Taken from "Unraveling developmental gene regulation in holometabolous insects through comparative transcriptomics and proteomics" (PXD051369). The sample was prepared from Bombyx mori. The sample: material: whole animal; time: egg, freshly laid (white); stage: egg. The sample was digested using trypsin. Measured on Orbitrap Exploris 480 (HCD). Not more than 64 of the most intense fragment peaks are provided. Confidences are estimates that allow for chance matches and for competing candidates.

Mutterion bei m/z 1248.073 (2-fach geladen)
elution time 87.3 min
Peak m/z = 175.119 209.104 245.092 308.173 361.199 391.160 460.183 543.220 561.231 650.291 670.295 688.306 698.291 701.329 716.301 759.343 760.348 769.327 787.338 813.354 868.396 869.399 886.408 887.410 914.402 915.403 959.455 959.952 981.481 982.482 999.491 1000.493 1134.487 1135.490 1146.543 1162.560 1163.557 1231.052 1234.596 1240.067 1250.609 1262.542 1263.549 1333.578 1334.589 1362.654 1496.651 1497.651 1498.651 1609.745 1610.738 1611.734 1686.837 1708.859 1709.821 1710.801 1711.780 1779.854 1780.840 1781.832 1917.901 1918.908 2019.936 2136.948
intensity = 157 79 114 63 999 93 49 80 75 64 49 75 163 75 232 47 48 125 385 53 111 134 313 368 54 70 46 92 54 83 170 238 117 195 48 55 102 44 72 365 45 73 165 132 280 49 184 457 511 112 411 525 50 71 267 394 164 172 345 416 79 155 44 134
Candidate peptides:
1) [+42.0106]-YGQSTHAVIYAQGYTYSSDWR - 0.75
Neutral mass: 2494.131 Da
Fragment matches: 175.119 -> y1 | 361.199 -> y2 | 650.291 -> y5 | 813.354 -> y6 | 914.402 -> y7 | 1134.487 -> y9 | 1262.542 -> y10 | 1333.578 -> y11 | 1496.651 -> y12 | 391.160 -> b3 | 716.301 -> b6 | 787.338 -> b7 | 886.408 -> b8 | 999.491 -> b9 | 1162.560 -> b10 | 245.092 -> b2-H2O | 460.183 -> b4-H2O | 561.231 -> b5-H2O | 698.291 -> b6-H2O | 769.327 -> b7-H2O | 868.396 -> b8-H2O | 981.481 -> b9-H2O | 701.329 -> b13-NH3++ | 688.306 -> a6 | 759.343 -> a7 | 308.173 -> int. HAV